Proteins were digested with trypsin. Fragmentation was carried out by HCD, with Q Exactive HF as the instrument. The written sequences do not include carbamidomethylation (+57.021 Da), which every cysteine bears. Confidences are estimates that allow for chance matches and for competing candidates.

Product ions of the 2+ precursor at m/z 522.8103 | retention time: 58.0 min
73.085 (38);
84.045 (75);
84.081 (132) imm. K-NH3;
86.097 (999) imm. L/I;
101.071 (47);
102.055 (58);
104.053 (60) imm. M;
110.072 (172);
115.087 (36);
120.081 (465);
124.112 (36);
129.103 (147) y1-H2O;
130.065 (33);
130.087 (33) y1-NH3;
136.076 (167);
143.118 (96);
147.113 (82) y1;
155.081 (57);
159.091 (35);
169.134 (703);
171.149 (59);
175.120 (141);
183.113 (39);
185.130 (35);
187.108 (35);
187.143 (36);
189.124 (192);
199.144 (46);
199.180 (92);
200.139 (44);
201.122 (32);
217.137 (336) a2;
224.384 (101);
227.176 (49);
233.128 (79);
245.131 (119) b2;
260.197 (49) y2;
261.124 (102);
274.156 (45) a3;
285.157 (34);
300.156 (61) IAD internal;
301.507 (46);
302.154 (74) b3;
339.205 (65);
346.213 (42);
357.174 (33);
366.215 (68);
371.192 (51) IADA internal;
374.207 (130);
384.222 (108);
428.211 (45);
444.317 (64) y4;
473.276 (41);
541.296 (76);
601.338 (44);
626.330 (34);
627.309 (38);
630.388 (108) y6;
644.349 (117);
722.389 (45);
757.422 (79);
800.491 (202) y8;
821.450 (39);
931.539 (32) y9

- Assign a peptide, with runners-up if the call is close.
  * LMGIADALLK (99%)

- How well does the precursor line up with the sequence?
  theoretical_mz=522.8097; error=+1.1 ppm.

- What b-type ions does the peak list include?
  b2 and b3.

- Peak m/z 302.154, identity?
  m/z 302.154 is b3: the first 3 residues (LMG), charge 1+.